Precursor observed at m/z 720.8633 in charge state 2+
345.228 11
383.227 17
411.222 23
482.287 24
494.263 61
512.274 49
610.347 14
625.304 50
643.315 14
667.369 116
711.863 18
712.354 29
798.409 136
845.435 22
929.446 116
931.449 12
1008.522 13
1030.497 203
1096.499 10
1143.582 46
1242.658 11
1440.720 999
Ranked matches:
- [Gln->pyro-Glu]-QSVITMMGQHAVR (99%)
Modified residues: cyclisation to pyroglutamate on the N-terminus
Theoretical neutral mass: 1439.7013 Da
Precursor error: +7.4 ppm
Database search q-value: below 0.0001
Organism: Phytophthora nicotianae
Order not shown by the fragments: Q1-S2, A11-R13
Interpreted peaks:
| m/z | ion |
|---|---|
| 1440.720 | precursor |
| 1030.497 | y9 |
| 798.409 | y7 |
| 929.446 | y8 |
| 667.369 | y6 |
| 494.263 | b5-H2O |
| 625.304 | b6-H2O |
| 512.274 | b5 |
| 1143.582 | y10 |
| 712.354 | precursor-NH3^2+ |
| 482.287 | y4 |
| 411.222 | b4 |
| 711.863 | precursor-H2O^2+ |
| 643.315 | b6 |
| 610.347 | y5 |
| 1242.658 | y11 |
| 345.228 | y3 |
| 1096.499 | b10 |

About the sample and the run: The sample was taken from Phytophthora nicotianae. Conditions of this sample: material: zoospore flagella membrane fraction; time: zoospore stage; medium: V8 liquid medium, then 2% water agar for 7 days, zoospores released in water; extract: membrane-enriched (Mem-PER), SDS-PAGE gel band in-gel tryptic digest. Peptides were produced with trypsin as the protease. MS/MS acquired on timsTOF Pro.